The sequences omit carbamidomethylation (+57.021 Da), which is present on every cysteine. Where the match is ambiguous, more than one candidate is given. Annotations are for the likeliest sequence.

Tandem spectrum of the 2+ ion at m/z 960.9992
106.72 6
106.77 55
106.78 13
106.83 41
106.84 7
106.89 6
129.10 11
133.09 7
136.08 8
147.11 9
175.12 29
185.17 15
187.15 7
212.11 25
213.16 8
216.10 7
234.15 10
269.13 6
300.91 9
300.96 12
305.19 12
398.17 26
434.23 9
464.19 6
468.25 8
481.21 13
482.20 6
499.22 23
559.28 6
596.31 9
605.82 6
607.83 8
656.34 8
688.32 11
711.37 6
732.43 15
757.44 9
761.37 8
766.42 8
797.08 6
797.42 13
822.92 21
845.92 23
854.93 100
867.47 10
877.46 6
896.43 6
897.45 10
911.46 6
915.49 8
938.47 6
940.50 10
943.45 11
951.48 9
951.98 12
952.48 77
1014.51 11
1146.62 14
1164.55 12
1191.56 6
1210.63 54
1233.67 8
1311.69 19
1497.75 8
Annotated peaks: 129.10 [y1-H2O]; 136.08 [immonium Y]; 147.11 [y1]; 185.17 [a2]; 212.11 [internal PN]; 213.16 [b2]; 234.15 [y2]; 269.13 [internal PNG]; 305.19 [y3]; 398.17 [internal PNGE]; 468.25 [y4]; 596.31 [y5]; 605.82 [y11(2+)]; 656.34 [y12(2+)]; 711.37 [b7]; 766.42 [y7]; 822.92 [y16-CH4SO(2+)]; 845.92 [y16-H2O(2+)]; 854.93 [y16(2+)]; 867.47 [y8]; 911.46 [y17(2+)]; 951.98 [precursor-H2O(2+)]; 952.48 [precursor-NH3(2+)]; 1014.51 [y9]; 1146.62 [y11-CH4SO]; 1210.63 [y11]; 1311.69 [y12]; 1497.75 [y14]
First choice: VLPNGETPVM(+15.99)TGIQYASK
Certainty: 90%
Modified residues: oxidation on M10 | Chemical formula: C84H137N21O28S | Calculated monoisotopic mass: 1919.9663 Da | Mass error: +9.1 ppm | Explained intensity: 56% | Cleavages seen: 13 of 17 | Source protein: Penicillin-binding transpeptidase domain-containing protein (RAK27_00965, A0AAW9JLF4) | Organism: Carnobacterium maltaromaticum | Observed mass: 1919.984 Da | Order not fixed by the main ion series: P3-N4, G5-E6, P8-V9, G12-I13

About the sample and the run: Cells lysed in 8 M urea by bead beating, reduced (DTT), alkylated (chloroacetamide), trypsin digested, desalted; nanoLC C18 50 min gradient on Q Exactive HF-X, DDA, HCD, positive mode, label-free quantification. Conditions of this sample: material: bacterial cells; medium: meat simulation medium; time: exponential growth phase. The digesting enzyme was trypsin. Tandem mass spectra were obtained on Q Exactive HF-X by means of HCD fragmentation.